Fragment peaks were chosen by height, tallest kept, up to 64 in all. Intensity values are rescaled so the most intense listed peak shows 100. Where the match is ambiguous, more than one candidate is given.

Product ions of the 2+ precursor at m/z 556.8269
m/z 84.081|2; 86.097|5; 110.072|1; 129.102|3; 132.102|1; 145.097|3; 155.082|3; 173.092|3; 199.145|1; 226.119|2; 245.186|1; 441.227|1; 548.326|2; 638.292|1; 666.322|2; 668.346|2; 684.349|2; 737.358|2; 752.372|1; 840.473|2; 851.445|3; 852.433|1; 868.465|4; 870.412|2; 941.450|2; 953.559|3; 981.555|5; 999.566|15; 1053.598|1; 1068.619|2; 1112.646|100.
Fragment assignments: y1 at 132.10 | y2 at 245.19 | b5 at 668.35 | b7 at 868.47 | b8 at 981.56 | b6-NH3 at 752.37 | b7-NH3 at 851.45 | a7 at 840.47 | precursor at 1112.65 | imm. L/I at 86.10
Proposed peptide: RERPETVLI
ID confidence: 0.90
Calculated mass: 1111.6350 Da | Precursor mass error: +3.9 ppm | Intensity explained: 70% | Protein: Serine/threonine-protein kinase TAO1 (TAOK1, Q7L7X3) | Location: 283-291 | Organism: Homo sapiens | Neutral mass: 1111.639 Da

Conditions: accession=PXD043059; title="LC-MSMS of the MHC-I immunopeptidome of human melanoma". The sample comes from Homo sapiens. Sample conditions: extract: MHC class I immunoprecipitated peptides. Peptides analyzed as is, no protease digest. The instrument used was orbitrap.